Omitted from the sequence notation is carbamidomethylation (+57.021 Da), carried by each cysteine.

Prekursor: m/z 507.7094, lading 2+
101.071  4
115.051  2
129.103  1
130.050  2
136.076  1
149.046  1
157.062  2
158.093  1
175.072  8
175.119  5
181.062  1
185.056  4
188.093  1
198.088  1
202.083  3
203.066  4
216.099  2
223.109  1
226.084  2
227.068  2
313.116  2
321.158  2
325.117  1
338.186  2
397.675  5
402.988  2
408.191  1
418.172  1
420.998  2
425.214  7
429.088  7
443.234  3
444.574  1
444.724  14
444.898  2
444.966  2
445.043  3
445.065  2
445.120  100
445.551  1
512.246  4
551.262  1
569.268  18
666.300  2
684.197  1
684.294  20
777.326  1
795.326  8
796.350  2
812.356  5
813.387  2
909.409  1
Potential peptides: {"DSQDGSSYR": "confident"}
Mods: none
Formula: C39H59N13O19
Precursor mass error: -0.8 ppm
Matched intensity: 37%
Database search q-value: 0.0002
Species: Homo sapiens
Measured neutral mass: 1013.404 Da
Residues whose order the peaks leave open: D1-S2
Ions assigned: 684.294 (y6), 569.268 (y5), 175.072 (a2), 795.326 (y7-17), 425.214 (y3), 175.119 (y1), 397.675 (y7-18^2), 812.356 (y7), 185.056 (b2-18), 512.246 (y4), 101.071 (Imm-Q), 203.066 (b2), 338.186 (y2), 313.116 (b3-18), 321.158 (y2-17), 136.076 (Imm-Y), 551.262 (y5-18), 408.191 (y3-17), 158.093 (y1-17)

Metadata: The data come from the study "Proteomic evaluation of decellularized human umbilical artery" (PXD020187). Origin (species): Homo sapiens. Conditions of this sample: material: umbilical artery; treatment: native (not decellularized). Proteins were cut into peptides with trypsin. Note that the data were acquired on LTQ with HCD fragmentation.